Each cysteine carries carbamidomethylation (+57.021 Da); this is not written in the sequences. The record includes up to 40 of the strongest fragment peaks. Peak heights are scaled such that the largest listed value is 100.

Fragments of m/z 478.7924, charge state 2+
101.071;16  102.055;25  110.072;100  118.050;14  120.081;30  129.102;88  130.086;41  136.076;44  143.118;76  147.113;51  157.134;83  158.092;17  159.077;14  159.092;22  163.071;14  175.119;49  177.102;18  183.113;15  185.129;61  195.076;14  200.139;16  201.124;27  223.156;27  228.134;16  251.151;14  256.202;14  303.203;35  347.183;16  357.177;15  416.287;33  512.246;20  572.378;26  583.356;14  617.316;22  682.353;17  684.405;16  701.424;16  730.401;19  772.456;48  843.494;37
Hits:
* IAAEGVIGVK 99%
Mods: none; Molecular formula: C43H77N11O13; Theoretical neutral mass: 955.5702 Da; Mass error: +0.0 ppm; Share of listed intensity explained: 45%; Cleavages seen: 7 of 9; Order taken from the database: G5-V6, G8-V9
Peak labels:
101.071;16[n/a]  102.055;25[immonium E]  110.072;100[n/a]  118.050;14[n/a]  120.081;30[n/a]  129.102;88[y1-H2O]  130.086;41[y1-NH3]  136.076;44[n/a]  143.118;76[n/a]  147.113;51[y1]  157.134;83[a2]  158.092;17[n/a]  159.077;14[n/a]  159.092;22[n/a]  163.071;14[n/a]  175.119;49[n/a]  177.102;18[n/a]  183.113;15[n/a]  185.129;61[b2]  195.076;14[n/a]  200.139;16[n/a]  201.124;27[n/a]  223.156;27[n/a]  228.134;16[n/a]  251.151;14[n/a]  256.202;14[n/a]  303.203;35[y3]  347.183;16[n/a]  357.177;15[int AEGV]  416.287;33[y4]  512.246;20[n/a]  572.378;26[y6]  583.356;14[n/a]  617.316;22[n/a]  682.353;17[n/a]  684.405;16[n/a]  701.424;16[y7]  730.401;19[n/a]  772.456;48[y8]  843.494;37[y9]

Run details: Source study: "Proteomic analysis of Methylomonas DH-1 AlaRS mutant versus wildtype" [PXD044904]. Species sampled: Methylomonas sp. Conditions of this sample: strain: DH-1; material: cells; medium: nitrate mineral salts medium with 20% methane. Cleaved with trypsin. MS2 spectra: HCD, acquired on Q Exactive Plus.